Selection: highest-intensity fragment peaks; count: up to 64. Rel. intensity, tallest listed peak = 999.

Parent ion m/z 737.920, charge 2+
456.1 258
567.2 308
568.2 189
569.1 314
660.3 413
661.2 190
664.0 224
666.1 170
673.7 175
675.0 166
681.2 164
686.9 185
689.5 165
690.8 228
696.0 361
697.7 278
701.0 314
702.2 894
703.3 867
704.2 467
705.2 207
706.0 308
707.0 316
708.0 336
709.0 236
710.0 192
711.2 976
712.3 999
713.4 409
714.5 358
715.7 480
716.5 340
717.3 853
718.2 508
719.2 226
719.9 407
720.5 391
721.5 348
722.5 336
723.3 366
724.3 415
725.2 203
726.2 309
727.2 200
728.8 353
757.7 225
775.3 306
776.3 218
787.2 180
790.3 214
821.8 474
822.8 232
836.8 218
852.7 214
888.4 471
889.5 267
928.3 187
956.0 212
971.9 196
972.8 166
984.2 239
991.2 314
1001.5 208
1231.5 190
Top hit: (cam)-SVETLLDLIMKR
P(correct): 25%
Measured neutral mass: 1473.825 Da
What each peak is: y(5) (660.3), y(6) (775.3), y(7) (888.4), y(8) (1001.5), y(10) (1231.5), y(11)²⁺ (666.1), b(8) (928.3), b(4)-H2O (456.1), p-H2O²⁺ (728.8), y(5) M+1 (661.2), y(7) M+1 (889.5)

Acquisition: Digestion enzyme: trypsin. Note that fragmentation was by CID. Fragments were measured at unit resolution, so match them within 0.5 m/z.